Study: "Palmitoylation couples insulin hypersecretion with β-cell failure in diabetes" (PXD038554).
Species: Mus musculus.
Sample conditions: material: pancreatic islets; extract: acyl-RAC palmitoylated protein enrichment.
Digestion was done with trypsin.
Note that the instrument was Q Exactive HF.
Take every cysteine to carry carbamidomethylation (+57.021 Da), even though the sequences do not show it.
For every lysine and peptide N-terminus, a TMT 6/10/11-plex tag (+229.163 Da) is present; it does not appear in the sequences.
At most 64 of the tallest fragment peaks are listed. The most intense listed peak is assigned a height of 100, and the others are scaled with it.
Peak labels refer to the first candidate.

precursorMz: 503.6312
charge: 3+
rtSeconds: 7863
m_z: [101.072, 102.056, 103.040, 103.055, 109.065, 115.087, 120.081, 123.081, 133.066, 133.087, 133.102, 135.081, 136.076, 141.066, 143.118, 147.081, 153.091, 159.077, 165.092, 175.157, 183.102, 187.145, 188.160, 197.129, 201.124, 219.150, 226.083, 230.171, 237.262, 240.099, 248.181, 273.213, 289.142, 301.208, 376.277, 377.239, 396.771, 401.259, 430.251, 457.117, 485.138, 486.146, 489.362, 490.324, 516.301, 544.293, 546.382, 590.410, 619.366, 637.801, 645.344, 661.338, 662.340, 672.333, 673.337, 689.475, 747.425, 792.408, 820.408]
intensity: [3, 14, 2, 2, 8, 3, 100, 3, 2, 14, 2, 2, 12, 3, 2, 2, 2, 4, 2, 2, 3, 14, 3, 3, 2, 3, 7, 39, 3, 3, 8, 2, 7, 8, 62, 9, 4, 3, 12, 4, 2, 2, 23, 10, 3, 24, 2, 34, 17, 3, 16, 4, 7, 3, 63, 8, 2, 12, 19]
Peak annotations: 120.081 = imm F | 673.337 = b4 | 376.277 = y1 | 230.171 = cleaved tag | 590.410 = y3 | 544.293 = b3 | 489.362 = y2 | 820.408 = b5 | 645.344 = a4 | 102.056 = imm E | 792.408 = a5 | 430.251 = b2 | 301.208 = b1 | 689.475 = y4 | 516.301 = a3 | 273.213 = a1 | 201.124 = int(VT)
Interpretation: AENEFVTLK
Confidence: 0.50
Close rivals: AENEFVTIK [0.50]
I/L variants: identical fragment masses.
Neutral mass: 1507.872 Da